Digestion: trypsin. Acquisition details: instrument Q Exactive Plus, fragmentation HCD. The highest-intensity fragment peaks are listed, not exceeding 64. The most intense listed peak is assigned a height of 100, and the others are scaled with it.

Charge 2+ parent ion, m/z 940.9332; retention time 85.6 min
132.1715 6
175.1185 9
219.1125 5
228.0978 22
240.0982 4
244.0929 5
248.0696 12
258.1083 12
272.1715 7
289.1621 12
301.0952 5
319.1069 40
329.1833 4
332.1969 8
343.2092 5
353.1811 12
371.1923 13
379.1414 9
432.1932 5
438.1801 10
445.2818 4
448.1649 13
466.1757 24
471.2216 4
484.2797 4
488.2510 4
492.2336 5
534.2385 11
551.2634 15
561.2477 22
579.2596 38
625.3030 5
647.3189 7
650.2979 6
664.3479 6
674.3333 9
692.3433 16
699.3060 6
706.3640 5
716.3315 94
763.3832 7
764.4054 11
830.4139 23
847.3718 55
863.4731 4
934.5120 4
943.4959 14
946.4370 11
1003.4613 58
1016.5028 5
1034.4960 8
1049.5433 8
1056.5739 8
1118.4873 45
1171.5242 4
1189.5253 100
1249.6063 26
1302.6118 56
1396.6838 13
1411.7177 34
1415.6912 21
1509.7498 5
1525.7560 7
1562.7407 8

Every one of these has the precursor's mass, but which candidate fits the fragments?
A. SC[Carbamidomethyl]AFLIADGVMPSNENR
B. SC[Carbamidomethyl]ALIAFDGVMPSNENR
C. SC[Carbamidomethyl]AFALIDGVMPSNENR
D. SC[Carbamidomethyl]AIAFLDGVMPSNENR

It is A, SC[Carbamidomethyl]AFLIADGVMPSNENR. Per candidate, the matched b and y ions number 17 for A, 13 for B, 15 for C and 14 for D.

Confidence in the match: 99%
Peak identities:
y1: 175.1185
y2: 289.1621
y6: 716.3315
y7: 847.3718
y8: 946.4370
y9: 1003.4613
y10: 1118.4873
y11: 1189.5253
y12: 1302.6118
y13: 1415.6912
b2: 248.0696
b3: 319.1069
b4: 466.1757
b5: 579.2596
b6: 692.3433
b7: 763.3832
b10: 1034.4960
y6-NH3: 699.3060
y11-H2O: 1171.5242
b3-H2O: 301.0952
b4-H2O: 448.1649
b5-H2O: 561.2477
b6-H2O: 674.3333
a4: 438.1801
a5: 551.2634
a6: 664.3479
internal AF: 219.1125
internal AFL: 332.1969
internal C[Carbamidomethyl]AF: 379.1414
internal AFLI: 445.2818
Likely co-fragmented peptide: ADGINPEELLGNSSAAAPR/2 at m/z 941.47, with b3 244.0929, y2 272.1715, y3 343.2092, b5 471.2216, y9 830.4139, y10 943.4959, y11 1056.5739, y14 1411.7177, y15 1525.7560